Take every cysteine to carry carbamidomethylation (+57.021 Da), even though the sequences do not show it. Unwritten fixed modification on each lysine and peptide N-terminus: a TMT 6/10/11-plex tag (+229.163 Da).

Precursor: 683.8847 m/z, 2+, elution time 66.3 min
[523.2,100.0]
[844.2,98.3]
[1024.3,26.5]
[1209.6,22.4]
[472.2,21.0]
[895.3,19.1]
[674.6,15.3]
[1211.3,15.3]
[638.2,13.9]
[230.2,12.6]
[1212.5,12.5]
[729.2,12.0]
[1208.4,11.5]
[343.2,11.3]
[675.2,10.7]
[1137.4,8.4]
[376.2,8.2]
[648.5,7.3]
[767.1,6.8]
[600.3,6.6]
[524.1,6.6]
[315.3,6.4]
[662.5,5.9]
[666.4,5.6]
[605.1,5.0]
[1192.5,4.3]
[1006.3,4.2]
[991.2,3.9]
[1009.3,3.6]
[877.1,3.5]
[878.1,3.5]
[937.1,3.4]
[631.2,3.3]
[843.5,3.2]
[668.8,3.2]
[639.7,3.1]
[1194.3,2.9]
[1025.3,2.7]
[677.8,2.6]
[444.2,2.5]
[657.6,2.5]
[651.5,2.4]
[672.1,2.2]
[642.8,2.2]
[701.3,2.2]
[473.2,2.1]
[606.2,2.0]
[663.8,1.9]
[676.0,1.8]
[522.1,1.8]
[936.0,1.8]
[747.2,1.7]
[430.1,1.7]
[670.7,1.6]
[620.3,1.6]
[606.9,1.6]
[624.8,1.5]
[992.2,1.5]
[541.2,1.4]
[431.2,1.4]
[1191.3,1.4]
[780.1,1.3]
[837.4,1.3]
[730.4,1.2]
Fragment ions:
ion	m/z
a1	315.3
b1	343.2
y1	376.2
a2	444.2
b2	472.2
b2 M+1	473.2
y2	523.2
y2 M+1	524.1
b3	600.3
y3	638.2
prec-18^2+	674.6
a4	701.3
b4	729.2
b5	844.2
y5	895.3
b6	991.2
b6 M+1	992.2
y6-18	1006.3
y6	1024.3
y6 M+1	1025.3
Matches:
- IEQEDFK - confident
Chemical formula: C56[13C]8H101N11[15N]2O19
Bonds covered: 6 of 6
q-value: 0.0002
Species: Mus musculus
Observed mass: 1365.755 Da
Order not fixed by the main ion series: none

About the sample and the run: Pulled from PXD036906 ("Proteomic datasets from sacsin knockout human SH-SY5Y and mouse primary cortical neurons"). This sample is of Mus musculus origin. The protease here was trypsin. Dissociation method: CID. Fragments were measured at unit resolution, so match them within 0.5 m/z.